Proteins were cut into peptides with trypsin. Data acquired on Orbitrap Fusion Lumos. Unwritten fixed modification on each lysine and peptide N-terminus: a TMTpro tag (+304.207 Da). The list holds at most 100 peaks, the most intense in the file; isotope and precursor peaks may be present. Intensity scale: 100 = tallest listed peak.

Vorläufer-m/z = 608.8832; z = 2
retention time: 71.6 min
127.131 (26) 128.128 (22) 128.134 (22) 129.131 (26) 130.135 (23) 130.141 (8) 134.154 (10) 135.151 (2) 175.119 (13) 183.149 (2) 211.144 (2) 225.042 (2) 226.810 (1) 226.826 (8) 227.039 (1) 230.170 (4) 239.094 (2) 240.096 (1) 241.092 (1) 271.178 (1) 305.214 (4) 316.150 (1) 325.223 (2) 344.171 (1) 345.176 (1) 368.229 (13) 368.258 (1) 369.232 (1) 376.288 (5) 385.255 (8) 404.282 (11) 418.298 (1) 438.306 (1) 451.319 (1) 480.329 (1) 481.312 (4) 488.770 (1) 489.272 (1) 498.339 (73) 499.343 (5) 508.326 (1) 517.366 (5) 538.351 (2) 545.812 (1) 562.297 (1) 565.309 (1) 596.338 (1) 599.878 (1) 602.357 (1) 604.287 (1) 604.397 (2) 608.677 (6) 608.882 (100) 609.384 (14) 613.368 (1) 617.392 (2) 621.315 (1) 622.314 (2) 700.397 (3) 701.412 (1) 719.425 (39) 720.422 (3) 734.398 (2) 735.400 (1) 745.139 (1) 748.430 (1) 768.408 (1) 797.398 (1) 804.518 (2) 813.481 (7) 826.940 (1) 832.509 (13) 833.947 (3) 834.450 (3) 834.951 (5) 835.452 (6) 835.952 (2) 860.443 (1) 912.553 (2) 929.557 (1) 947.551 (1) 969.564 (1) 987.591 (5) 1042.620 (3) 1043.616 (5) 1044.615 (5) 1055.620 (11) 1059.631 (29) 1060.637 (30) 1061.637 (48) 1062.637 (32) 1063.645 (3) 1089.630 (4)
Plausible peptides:
1. VISDLPLR, probability 0.99
Mass error: +0.6 ppm
Cleavages seen: 7 of 7
Precursor neutral mass: 1215.752 Da
Order not fixed by the main ion series: none
What each peak is:
- p++, 608.882
- y4, 498.339
- b4, 719.425
- reporter ion, 129.131
- reporter ion, 127.131
- reporter ion, 130.135
- reporter ion, 128.134
- reporter ion, 128.128
- p++ M+1, 609.384
- y1, 175.119
- y3-NH3, 368.229
- b5, 832.509
- b1, 404.282
- reporter ion, 134.154
- reporter ion, 130.141
- y3, 385.255
- y7, 813.481
- a1, 376.288
- y4 M+1, 499.343
- b2, 517.366
- y4-NH3, 481.312
- cleaved tag, 305.214
- y6, 700.397
- b4 M+1, 720.422
- internal-LP, 211.144
- b3, 604.397
- reporter ion, 135.151
- internal-LP-CO, 183.149
- a5, 804.518
- y5, 613.368
- p-H2O++, 599.878
- y2-NH3, 271.178
- b4-H2O, 701.412
- y4-H2O, 480.329
- internal-ISD, 316.150
- y3-NH3 M+1, 369.232
- b6, 929.557
- y5-NH3, 596.338